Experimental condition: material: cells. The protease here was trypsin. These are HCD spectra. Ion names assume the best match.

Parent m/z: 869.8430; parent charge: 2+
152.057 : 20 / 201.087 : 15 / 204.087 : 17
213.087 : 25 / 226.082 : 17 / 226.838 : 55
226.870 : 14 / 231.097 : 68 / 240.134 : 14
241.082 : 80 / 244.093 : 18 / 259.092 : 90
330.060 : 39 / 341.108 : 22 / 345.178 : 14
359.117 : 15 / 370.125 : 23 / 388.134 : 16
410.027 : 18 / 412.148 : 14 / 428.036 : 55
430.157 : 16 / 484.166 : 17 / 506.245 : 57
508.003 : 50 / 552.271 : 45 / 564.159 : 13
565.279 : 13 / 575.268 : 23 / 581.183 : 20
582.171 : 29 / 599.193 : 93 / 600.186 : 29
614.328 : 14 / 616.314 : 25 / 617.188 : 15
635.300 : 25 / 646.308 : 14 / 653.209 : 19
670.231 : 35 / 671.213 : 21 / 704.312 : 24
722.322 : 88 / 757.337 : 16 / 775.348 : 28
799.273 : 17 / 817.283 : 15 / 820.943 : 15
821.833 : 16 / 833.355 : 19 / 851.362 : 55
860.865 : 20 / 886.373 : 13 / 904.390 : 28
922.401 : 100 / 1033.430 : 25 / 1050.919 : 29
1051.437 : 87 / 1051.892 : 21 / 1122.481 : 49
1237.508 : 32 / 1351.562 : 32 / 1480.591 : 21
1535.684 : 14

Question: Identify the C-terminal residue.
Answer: Glutamate [E].

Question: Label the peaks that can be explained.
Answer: 922.40: y8+ | 599.19: b5-H2O+ | 259.09: b2+ | 722.32: y6+ | 1051.44: y9+ | 241.08: b2-H2O+ | 231.10: a2+ | 506.25: y4+ | 851.36: y7+ | 1122.48: y10+ | 670.23: b6-H2O+ | 1351.56: y12+ | 1237.51: y11+ | 904.39: y8-H2O+ | 1033.43: y9-H2O+ | 704.31: y6-H2O+ | 370.13: b3-H2O+ | 341.11: internal END-H2O | 1480.59: y13+ | 671.21: b6-NH3+ | 833.36: y7-H2O+ | 244.09: internal EN | 226.08: internal EN-H2O | 799.27: b7-H2O+ | 484.17: b4-H2O+ | 388.13: b3+ | 430.16: internal ENDA | 359.12: internal END | 201.09: internal AE | 817.28: b7+ | 345.18: internal SEK

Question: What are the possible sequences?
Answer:
1. EEENDAEAESEKTEE, very high

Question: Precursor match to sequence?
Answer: The error is +0.8 ppm relative to the theoretical m/z of 869.8423.

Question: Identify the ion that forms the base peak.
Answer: At m/z 922.401: y8+, corresponding to the last 8 residues (AESEKTEE), charge 1+.